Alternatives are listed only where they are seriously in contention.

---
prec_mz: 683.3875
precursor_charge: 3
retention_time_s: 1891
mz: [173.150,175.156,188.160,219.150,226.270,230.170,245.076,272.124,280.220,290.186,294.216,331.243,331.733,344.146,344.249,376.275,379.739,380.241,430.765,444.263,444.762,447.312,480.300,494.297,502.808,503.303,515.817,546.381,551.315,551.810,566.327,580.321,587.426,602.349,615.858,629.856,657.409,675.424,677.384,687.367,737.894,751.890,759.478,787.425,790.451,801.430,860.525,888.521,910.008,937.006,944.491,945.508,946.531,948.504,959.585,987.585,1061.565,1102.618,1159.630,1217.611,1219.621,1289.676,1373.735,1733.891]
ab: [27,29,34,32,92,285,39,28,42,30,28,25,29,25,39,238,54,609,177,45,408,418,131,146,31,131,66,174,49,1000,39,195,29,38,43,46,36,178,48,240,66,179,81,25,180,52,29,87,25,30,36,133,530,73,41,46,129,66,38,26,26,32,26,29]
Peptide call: [TMT6plex]-K[TMT6plex]GDEVDGVDEVAK[TMT6plex] (0.99)
Modified residues: a TMT 6/10/11-plex tag on the N-terminus, a TMT 6/10/11-plex tag on K1 and a TMT 6/10/11-plex tag on K13 | Precursor error: +0.0 ppm | Share of listed intensity explained: 77% | Bonds covered: 11 of 12 | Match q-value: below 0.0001 | Source protein: Poly [ADP-ribose] polymerase 1 (PARP1, P09874) | Protein positions: 209-221 | Observed mass: 2047.141 Da
Explained peaks:
* 230.170 = tag ion
* 245.076 = int(DE)
* 272.124 = int(VDG)
* 294.216 = b1^2
* 344.146 = int(DEV)
* 376.275 = y1
* 380.241 = b3^2
* 444.762 = b4^2
* 447.312 = y2
* 494.297 = b5^2
* 546.381 = y3
* 551.810 = b6^2
* 580.321 = b7^2
* 587.426 = b1
* 629.856 = b8^2
* 657.409 = y4-18
* 675.424 = y4
* 677.384 = parent-18^3
* 687.367 = b9^2
* 751.890 = b10^2
* 759.478 = b3
* 790.451 = y5
* 801.430 = b11^2
* 860.525 = a4
* 888.521 = b4
* 946.531 = y7
* 959.585 = a5
* 987.585 = b5
* 1061.565 = y8
* 1102.618 = b6
* 1159.630 = b7
* 1289.676 = y10
* 1373.735 = b9

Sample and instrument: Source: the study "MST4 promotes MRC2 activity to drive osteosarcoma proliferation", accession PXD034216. The material is from Homo sapiens. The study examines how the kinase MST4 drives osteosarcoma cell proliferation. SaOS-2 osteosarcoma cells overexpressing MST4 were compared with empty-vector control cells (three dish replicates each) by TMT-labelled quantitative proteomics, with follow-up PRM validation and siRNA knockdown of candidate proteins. Sample conditions: strain: SaOS-2; material: osteosarcoma cells; tmt mix: MST4 overexpression and empty vector control, three replicates each. enzyme=trypsin. These are HCD spectra acquired on Orbitrap Fusion.